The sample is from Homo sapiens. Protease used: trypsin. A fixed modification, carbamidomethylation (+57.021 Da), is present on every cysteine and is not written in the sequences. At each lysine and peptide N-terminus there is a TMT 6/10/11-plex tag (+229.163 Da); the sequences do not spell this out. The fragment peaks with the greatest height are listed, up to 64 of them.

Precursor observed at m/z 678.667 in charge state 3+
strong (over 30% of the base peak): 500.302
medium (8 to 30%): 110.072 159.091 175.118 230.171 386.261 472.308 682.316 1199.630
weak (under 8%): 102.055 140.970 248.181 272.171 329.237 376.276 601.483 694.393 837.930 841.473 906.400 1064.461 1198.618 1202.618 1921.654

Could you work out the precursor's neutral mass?
2032.979 Da. Working: subtract the proton mass 1.00728 from the m/z, then multiply by 3.

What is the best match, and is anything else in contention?
VGNPPFESASHNETYR
Posterior probability: 99%

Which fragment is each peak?
m/z 102.055: Imm-E
m/z 110.072: Imm-H
m/z 175.118: y1
m/z 230.171: intact tag
m/z 329.237: b1
m/z 386.261: b2
m/z 472.308: a3
m/z 500.302: b3
m/z 682.316: y5
m/z 694.393: b5
m/z 841.473: b6
m/z 906.400: y7
m/z 1064.461: y9

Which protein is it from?
Aurora kinase B (AURKB, Q96GD4), residues 268 to 283.